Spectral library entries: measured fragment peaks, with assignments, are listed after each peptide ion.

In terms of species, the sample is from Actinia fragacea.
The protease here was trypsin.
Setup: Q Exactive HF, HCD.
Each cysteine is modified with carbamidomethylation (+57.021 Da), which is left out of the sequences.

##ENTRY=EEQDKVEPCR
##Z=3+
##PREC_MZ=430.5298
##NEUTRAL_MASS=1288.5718
mass	RelativeIntensity [%]	Annotation
101.071	17.8	imm. Q
102.055	46.7	a1
110.071	44.0
112.086	6.1	imm. R-NH3
115.050	6.3
115.086	5.8
116.070	9.6
120.080	16.8
129.065	15.0
129.102	100.0
130.049	9.8
130.086	22.6
133.043	6.2	imm. C(cam)
133.060	5.2
136.075	22.1
143.117	7.8
145.096	7.7
147.112	28.6
155.081	7.0
156.076	5.7
157.096	4.7
158.092	11.3	y1-NH3
167.055	10.2
167.081	5.1
167.117	5.2
171.075	11.0
171.112	10.0
171.148	6.9
173.091	5.6
173.127	5.1
175.070	8.4
175.118	44.2	y1
185.127	7.2
186.086	8.1
187.143	11.9
195.075	14.4
195.086	5.7
199.106	9.9
201.122	7.6
203.065	4.9
209.091	5.4
213.086	16.5
215.113	6.9
215.138	11.5
216.604	10.9	y3++
226.117	15.7
226.154	4.9
227.101	6.8
228.133	4.9
231.096	5.4	a2
232.139	14.6
240.133	11.9
241.080	13.6	b2-H2O
244.128	10.1
244.164	15.4
258.144	8.8
261.154	6.5
284.121	7.4
301.128	7.5
302.131	16.8
303.792	7.2
331.207	6.3
332.134	19.6
335.147	5.9	y2
341.193	4.7
341.216	11.3
357.212	4.6	int. KVE
359.026	16.3
360.027	57.4
360.128	16.7
361.024	31.3
369.139	5.4	b3-H2O
380.693	6.4
412.217	14.1
413.161	6.5
415.035	6.4
415.176	5.0	y3-NH3
426.191	4.8
426.232	5.2
432.200	77.6	y3
454.227	6.8
471.727	5.6
474.240	8.0
482.223	13.5
501.311	10.5
507.243	7.3	y8-H2O++
507.737	11.8	y8-NH3++
517.224	5.7
524.247	5.2
531.758	9.8
543.232	14.0	y4-H2O
545.280	7.4
561.241	41.0	y4
580.279	6.4
609.332	15.4
660.310	15.0	y5
674.325	5.0
690.302	23.7
711.325	12.7	b6-H2O
747.320	62.1
$$$$
Est. probability: 0.99

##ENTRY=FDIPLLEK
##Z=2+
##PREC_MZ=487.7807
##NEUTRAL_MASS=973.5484
mass	RelativeIntensity [%]	Annotation
101.071	1.6
102.055	1.2	imm. E
103.054	3.0
110.071	1.3
120.080	100.0	imm. F
127.050	4.0
129.102	8.3	y1-H2O
130.065	1.1
130.086	5.6	y1-NH3
133.086	1.3
136.075	1.7
145.060	1.1
147.112	13.6	y1
149.839	1.3
159.091	2.0
159.112	3.2
173.055	1.8
173.127	1.3
175.086	1.4
175.118	1.2
183.112	1.2
183.148	11.5	int. IP-CO
187.107	1.6
190.085	1.4
191.117	4.7
199.107	1.0
199.179	1.5	int. LL-CO
201.122	3.5	int. DI-CO
211.143	28.3	int. IP
211.155	1.1
215.138	3.4	int. LE-CO
217.096	16.8
227.174	1.5	int. LL
228.134	1.7
229.117	1.4	int. DI
235.093	1.0
235.107	32.7	a2
240.133	3.3
242.185	1.1
243.133	5.0	int. LE
244.092	1.4
258.143	9.7	y2-H2O
260.196	1.9
263.101	53.1	b2
275.206	1.3
276.154	13.4	y2
296.232	1.3
300.154	1.2
300.190	6.8	y5++
303.774	1.1
303.791	1.3
324.227	20.2	int. IPL
326.170	2.6	int. DIP
330.180	2.1
355.122	1.1
356.216	1.4	int. LLE
376.185	1.2	b3
389.237	22.9	y3
391.179	2.0
409.315	1.3
425.274	5.5
437.310	2.5	int. IPLL
439.252	3.5	int. DIPL
453.268	20.7	int. PLLE
470.222	1.7
471.280	2.7
502.321	8.5	y4
512.306	1.5
538.358	1.0
552.337	2.0
566.353	3.5
581.362	4.3	y5-H2O
599.373	93.6	y5
687.435	1.6
694.444	1.9	y6-H2O
712.457	22.8	y6
800.519	1.1
801.525	1.1
802.526	1.5
827.483	16.4	y7
827.567	1.2
$$$$
Est. probability: 0.99